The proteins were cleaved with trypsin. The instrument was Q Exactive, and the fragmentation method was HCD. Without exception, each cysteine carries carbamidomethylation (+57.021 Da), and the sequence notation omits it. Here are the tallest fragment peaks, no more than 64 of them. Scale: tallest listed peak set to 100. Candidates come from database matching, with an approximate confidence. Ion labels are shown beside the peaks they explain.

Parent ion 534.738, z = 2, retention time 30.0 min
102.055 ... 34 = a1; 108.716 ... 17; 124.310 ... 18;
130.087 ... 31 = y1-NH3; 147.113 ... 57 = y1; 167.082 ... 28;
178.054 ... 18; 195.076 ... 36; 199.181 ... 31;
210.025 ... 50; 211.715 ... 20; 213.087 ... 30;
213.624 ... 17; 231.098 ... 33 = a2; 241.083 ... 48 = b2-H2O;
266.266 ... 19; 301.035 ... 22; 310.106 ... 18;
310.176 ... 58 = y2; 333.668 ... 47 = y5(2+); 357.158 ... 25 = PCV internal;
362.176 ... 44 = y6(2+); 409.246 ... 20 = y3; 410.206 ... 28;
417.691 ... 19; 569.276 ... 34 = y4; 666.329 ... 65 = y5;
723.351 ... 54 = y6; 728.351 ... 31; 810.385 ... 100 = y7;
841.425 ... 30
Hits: {"EESGPCVYK": "99%"}
Molecular formula: C45H69N11O17S | Theoretical neutral mass: 1067.4594 Da | Explained intensity: 60% | Backbone bonds with an ion: 7 of 8 | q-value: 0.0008 | Observed mass: 1067.461 Da | Residues whose order the peaks leave open: none